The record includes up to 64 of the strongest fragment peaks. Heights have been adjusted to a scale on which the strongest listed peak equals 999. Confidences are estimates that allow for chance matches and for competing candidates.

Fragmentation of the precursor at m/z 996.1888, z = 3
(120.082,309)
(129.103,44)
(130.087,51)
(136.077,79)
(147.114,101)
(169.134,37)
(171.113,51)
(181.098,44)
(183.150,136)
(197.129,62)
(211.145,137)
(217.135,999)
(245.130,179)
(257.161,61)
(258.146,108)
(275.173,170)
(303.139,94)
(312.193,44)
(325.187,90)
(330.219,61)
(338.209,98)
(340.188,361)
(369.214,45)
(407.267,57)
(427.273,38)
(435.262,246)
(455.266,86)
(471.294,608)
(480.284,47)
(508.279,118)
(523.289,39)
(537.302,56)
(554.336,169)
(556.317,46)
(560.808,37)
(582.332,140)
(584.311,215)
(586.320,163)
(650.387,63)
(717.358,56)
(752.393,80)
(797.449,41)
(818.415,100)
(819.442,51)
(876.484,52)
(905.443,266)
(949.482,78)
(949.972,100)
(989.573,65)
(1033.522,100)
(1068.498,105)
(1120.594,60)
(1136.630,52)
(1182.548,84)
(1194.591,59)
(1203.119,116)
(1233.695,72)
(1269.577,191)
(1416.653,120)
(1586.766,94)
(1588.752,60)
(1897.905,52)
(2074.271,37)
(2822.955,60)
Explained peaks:
mz,ion
147.11,y1
275.17,y2
471.29,y4
586.32,y5
717.36,y6
818.42,y7
905.44,y8
1068.50,y9
1182.55,y10
1269.58,y11
1416.65,y12
1586.77,y14
949.48,y17^2
1033.52,y19^2
1203.12,y22^2
338.21,b3
435.26,b4
582.33,b5
129.10,y1-H2O
130.09,y1-NH3
257.16,y2-H2O
258.15,y2-NH3
1194.59,y22-NH3^2
197.13,a2
407.27,a4
554.34,a5
171.11,int. LG
183.15,int. LP-CO
211.15,int. LP
217.14,int. PF-CO
245.13,int. PF
312.19,int. PTL
325.19,int. PVQ
340.19,int. PLE
369.21,int. PTLG
455.27,int. LPFP
480.28,int. PAPTL
508.28,int. PLEPA
537.30,int. PAPTLG
584.31,int. PFPLE
120.08,imm F
136.08,imm Y
Best match: (-17.03)-QILPFPLEPAPTLGLFSNYSTMDPVQK
Estimated probability: 99%
Bond coverage: 17 of 26
Protein match: Zinc finger protein 385A (ZNF385A, Q96PM9)
Protein's organism: Homo sapiens
Observed mass: 2985.545 Da

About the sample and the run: Sample species: Homo sapiens. Recorded for this sample: material: cell line; clinical group: cervical cancer; strain: ME180C13. For digestion, trypsin was used. Ions fragmented via HCD.